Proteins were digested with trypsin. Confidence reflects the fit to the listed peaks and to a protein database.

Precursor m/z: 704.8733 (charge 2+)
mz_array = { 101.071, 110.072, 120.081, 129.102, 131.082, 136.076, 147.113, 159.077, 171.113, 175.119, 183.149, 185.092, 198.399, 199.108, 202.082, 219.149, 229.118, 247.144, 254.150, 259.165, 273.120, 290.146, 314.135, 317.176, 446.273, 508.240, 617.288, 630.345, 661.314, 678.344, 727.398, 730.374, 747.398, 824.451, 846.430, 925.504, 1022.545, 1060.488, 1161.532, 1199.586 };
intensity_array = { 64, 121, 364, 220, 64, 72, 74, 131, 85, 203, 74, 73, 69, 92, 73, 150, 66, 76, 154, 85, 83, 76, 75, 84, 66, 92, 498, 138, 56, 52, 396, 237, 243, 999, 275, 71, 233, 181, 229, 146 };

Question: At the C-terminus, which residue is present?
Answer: Lysine, i.e. K.

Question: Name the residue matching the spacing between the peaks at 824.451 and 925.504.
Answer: They sit 101.053 apart, and that matches threonine (T) (residue mass 101.048).

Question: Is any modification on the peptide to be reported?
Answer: No, nothing to report.

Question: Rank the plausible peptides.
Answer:
#1 GTLDPTPPPTDGIK | 99%

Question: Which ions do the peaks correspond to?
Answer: 824.451 [y8] | 727.398 [y7] | 1022.545 [y10] | 129.102 [y1-18] | 254.150 [b3-18] | 630.345 [y6] | 159.077 [b2] | 508.240 [internal-PPPTD] | 314.135 [internal-DPT] | 147.113 [y1] | 925.504 [y9] | 131.082 [a2]

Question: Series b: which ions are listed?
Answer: b2.

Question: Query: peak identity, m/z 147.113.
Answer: Ion y1 is the peak at m/z 147.113: the last residue (K), charge 1+.

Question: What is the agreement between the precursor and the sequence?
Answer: The theoretical value, m/z 704.8696, yields a relative error of +5.3 ppm.

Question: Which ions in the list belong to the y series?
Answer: y1, y6, y7, y8, y9 and y10.